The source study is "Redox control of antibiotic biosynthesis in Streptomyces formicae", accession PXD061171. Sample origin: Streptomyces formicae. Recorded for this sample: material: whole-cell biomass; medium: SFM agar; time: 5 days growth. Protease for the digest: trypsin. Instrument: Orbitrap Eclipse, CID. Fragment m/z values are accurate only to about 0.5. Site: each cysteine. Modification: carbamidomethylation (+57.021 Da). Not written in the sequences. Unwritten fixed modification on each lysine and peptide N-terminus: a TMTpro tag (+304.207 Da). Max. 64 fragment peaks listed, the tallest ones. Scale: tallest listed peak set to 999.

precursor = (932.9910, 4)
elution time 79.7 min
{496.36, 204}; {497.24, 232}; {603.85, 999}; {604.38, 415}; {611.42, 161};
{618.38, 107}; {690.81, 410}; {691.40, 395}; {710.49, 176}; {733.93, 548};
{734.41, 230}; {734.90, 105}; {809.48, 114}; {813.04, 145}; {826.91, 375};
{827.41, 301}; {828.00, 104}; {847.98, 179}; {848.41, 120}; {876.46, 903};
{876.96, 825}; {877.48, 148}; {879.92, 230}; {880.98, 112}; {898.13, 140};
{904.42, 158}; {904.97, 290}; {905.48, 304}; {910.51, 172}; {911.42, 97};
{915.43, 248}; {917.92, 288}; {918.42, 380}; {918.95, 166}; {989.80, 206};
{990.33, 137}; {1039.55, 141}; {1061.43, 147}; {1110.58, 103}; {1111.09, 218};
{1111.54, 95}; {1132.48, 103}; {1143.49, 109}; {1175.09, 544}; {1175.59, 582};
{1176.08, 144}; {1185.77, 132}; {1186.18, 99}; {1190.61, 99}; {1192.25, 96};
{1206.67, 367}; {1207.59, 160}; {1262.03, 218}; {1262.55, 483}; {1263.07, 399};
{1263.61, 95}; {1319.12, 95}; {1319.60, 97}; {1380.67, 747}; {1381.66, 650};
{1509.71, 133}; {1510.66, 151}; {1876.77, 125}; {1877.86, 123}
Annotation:
- 496.36: y4
- 611.42: y5 +D
- 710.49: y6 +V
- 809.48: y7 +V
- 910.51: y8 +T
- 1039.55: y9 +E
- 1380.67: y12 +PED
- 690.81: y12^2+
- 1509.71: y13 +E
- 1876.77: y18
- 989.80: y19^2+ +T
- 1132.48: y21^2+ +WV
- 1262.55: y23^2+ +PY
- 1319.60: y24^2+ +D
- 1206.67: b6
- 603.85: b6^2+
- 733.93: b8^2+ +PY
- 826.91: b9^2+ +W
- 876.46: b10^2+ +V
- 1061.43: b15^2+
- 1111.09: b16^2+ +V
- 1175.59: b17^2+ +E
- 1510.66: b23^2+
- 1185.77: b28^3+
- 911.42: y8 isotope
- 1207.59: b6 isotope
- 1381.66: y12 isotope
- 1877.86: y18 isotope
Proposed peptide: TKPGVDPYWVTPGGGVEPEDETVVDALHR
Match confidence: very strong, 99%
Alternatives: -
Formula: C155[13C]14H260N38[15N]4O52; Calculated mass: 3727.9343 Da; Share of listed intensity explained: 53%; Cleavages seen: 16 of 28; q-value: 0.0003; Protein: Nudix hydrolase domain-containing protein (KY5_4020, A0A291QBU1); Protein positions: 47-75; Observed mass: 3727.935 Da